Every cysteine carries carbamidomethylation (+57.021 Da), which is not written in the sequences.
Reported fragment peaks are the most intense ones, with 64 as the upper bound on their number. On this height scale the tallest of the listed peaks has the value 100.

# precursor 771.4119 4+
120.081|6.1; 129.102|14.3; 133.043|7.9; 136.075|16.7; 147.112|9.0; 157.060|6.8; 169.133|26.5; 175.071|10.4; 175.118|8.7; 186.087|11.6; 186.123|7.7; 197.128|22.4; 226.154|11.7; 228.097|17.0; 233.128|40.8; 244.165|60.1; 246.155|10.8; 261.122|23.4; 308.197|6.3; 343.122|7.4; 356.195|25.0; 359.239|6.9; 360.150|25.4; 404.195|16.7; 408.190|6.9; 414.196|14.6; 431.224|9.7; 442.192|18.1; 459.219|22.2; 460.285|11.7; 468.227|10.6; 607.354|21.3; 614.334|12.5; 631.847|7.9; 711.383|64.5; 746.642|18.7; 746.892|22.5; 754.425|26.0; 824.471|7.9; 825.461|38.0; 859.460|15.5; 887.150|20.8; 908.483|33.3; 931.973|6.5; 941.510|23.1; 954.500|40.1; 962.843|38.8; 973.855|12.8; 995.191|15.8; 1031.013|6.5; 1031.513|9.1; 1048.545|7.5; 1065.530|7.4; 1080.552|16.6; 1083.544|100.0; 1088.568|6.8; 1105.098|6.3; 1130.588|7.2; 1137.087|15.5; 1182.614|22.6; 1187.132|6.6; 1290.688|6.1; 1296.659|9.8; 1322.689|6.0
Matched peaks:
- y1, 147.11
- y2, 244.17
- y3, 404.20
- y5, 614.33
- y6, 711.38
- y6^2, 356.20
- y7, 824.47
- y19^3, 754.43
- y22^3, 859.46
- y23^3, 908.48
- y24^3, 962.84
- y25^3, 995.19
- y25^4, 746.64
- b2, 197.13
- b18^2, 1080.55
- y1-18, 129.10
- y2-18, 226.15
- a2, 169.13
- int(PLP), 308.20
- int(PYF), 408.19
- int(PPLC), 468.23
- immonium F, 120.08
- immonium C(cam), 133.04
- immonium Y, 136.08
- y25^4 isotope, 746.89
Peptide matches: {"VPYFAM[Oxidation]PVREPERYPLPTVLPPLCPK": "very likely, 90%"}
Mods: oxidation on M6; Error: +0.0 ppm; Explained intensity: 44%; Bond coverage: 12 of 25; Residues whose order the peaks leave open: A5-P7, V8-T18, P22-L23

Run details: Organism(s): Homo sapiens. Sample conditions: material: ejaculated spermatozoa. The protease used was trypsin. Which fragmentation method? HCD.